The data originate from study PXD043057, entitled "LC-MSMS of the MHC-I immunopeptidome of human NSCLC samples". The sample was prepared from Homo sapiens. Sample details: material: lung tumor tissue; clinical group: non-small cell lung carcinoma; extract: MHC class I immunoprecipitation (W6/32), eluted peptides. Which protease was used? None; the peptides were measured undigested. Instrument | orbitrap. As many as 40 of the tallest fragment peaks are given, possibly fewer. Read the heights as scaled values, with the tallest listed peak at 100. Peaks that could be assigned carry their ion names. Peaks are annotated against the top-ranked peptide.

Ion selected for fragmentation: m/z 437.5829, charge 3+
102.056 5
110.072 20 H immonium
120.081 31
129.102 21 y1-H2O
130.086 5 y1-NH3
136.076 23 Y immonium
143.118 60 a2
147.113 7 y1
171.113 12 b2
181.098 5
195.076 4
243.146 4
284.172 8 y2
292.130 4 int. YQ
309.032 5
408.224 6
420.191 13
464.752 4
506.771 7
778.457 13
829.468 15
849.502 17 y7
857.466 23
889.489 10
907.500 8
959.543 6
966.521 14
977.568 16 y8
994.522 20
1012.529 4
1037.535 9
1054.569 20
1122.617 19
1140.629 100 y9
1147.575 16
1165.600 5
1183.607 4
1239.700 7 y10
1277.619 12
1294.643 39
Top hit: AVYQARPQLHK, probability 0.99
Formula: C59H95N19O15; Calculated monoisotopic mass: 1309.7255 Da; Explained intensity: 49%; Bond coverage: 6 of 10; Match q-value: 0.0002; Species: Homo sapiens; Stretches of unproven order: A5-L9
Likely also present: EEFEKNKGKGF, charge 3, m/z 438.22; its peaks: y4 408.224, y7 778.457, y8 907.500, y9 1054.569, b10 1147.575, y10 1183.607